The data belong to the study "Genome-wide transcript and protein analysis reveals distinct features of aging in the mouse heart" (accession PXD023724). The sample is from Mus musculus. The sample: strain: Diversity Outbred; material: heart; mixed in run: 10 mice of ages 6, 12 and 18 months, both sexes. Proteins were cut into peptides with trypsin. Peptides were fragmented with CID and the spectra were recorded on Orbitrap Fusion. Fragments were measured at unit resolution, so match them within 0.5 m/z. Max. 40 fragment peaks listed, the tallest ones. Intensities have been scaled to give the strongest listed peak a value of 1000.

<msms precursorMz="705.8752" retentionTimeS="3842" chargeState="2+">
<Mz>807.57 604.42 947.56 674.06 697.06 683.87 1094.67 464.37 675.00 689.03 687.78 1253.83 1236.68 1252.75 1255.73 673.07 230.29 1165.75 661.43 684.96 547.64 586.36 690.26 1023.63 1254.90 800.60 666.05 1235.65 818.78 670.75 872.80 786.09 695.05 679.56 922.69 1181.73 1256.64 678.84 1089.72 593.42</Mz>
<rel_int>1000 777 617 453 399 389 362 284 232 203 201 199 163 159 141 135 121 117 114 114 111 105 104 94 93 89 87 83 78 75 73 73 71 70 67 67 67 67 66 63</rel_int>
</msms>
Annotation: 464.37 y4, 593.42 y5, 807.57 y7, 922.69 y8, 1023.63 y9, 1094.67 y10, 604.42 b4, 947.56 b7, 1165.75 b9, 1236.68 b10, 586.36 b4-H2O, 800.60 b6-H2O, 697.06 precursor-H2O++
Candidates:
1. (tmt)-SATDLTEFAAR (0.99)
Modifications: a TMT 6/10/11-plex tag on the N-terminus
Molecular formula: C58[13C]4H100N15[15N]O21
Calculated monoisotopic mass: 1409.7353 Da
Precursor error: +0.4 ppm
Bonds covered: 8 of 10
Organism: Mus musculus
Observed mass: 1409.736 Da
Order not shown by the fragments: L5-T6, F8-A9